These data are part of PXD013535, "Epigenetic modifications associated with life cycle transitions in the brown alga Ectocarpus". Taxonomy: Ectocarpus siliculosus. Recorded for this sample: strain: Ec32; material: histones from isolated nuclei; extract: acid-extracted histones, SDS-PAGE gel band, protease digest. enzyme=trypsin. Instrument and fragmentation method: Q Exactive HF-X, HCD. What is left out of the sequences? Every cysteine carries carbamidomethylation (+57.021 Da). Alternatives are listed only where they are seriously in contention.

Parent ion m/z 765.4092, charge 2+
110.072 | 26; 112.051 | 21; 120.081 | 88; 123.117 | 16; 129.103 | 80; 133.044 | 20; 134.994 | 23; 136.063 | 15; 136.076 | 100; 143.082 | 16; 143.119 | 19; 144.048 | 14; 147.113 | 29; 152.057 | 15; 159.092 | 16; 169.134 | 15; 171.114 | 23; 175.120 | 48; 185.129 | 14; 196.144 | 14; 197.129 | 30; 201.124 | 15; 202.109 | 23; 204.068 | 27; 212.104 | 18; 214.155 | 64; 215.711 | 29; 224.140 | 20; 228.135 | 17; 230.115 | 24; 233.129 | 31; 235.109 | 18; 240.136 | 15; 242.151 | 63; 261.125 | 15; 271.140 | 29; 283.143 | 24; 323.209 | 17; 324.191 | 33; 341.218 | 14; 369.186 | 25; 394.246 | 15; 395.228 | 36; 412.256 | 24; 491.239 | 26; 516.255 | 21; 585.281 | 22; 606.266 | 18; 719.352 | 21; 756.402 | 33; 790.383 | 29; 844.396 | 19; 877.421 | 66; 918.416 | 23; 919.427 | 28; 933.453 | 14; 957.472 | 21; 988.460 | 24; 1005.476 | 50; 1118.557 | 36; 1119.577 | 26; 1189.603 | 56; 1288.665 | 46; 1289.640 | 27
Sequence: QIVALQSAIDNMAR
Posterior probability: 99%
Could also be: none in contention
Modified residues: none
Chemical formula: C64H112N20O21S
Share of listed intensity explained: 43%
Protein: 4-hydroxy-tetrahydrodipicolinate reductase (DHDPR, D8LDG1)
Residues: 187-200
Taxon: Ectocarpus siliculosus
Order taken from the database: Q1-I2, N11-A13
Peak identities:
mz,ion
143.12,int. VA-CO
171.11,int. VA
175.12,y1
185.13,int. AL
214.16,a2
224.14,b2-H2O
242.15,b2
323.21,b3-H2O
324.19,b3-NH3
341.22,b3
394.25,b4-H2O
395.23,b4-NH3
412.26,b4
491.24,y4
606.27,y5
719.35,y6
756.40,parent-H2O(2+)
790.38,y7
877.42,y8
988.46,y9-NH3
1005.48,y9
1118.56,y10
1189.60,y11
1288.67,y12